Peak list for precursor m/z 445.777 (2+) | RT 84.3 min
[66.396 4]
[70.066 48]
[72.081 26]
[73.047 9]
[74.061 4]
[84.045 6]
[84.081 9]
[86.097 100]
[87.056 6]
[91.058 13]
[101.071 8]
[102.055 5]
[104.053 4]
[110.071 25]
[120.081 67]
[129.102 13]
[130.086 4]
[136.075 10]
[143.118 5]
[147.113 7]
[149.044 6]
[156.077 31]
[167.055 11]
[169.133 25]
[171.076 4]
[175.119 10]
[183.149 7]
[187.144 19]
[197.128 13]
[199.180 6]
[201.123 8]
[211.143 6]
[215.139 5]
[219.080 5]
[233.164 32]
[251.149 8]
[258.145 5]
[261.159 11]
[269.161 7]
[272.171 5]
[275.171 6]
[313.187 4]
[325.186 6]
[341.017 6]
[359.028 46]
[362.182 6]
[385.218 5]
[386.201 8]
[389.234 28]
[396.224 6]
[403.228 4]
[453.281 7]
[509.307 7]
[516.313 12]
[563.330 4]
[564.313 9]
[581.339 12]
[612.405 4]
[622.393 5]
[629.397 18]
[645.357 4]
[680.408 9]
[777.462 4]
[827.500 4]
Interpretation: IPVQALLH, almost certain
Formula: C42H71N11O10 | Theoretical neutral mass: 889.5385 Da | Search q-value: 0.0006 | Source protein: Guanine nucleotide-binding protein-like 1 (Gnl1, P36916) | Measured neutral mass: 889.539 Da | Order not fixed by the main ion series: none
Marked peaks:
156.077	y1 +H
269.161	y2 +L
453.281	y4 +AL
581.339	y5 +Q
680.408	y6 +V
777.462	y7 +P
389.234	y7++
211.143	b2 +IP
509.307	b5 +VQA
622.393	b6 +L
251.149	y2-H2O
564.313	y5-NH3
183.149	a2
169.133	int. PV-CO
197.128	int. PV
313.187	int. QAL
325.186	int. PVQ
396.224	int. PVQA
70.066	imm. P
72.081	imm. V
84.045	imm. Q-NH3
86.097	imm. L/I
101.071	imm. Q
110.071	imm. H

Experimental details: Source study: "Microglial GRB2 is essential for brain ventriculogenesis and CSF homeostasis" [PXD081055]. organism=Mus musculus. Conditions of this sample: material: whole brain; genotype: wild type (Grb2 fl/fl control). Protein digestion was performed with trypsin. These are HCD spectra acquired on Q Exactive Plus.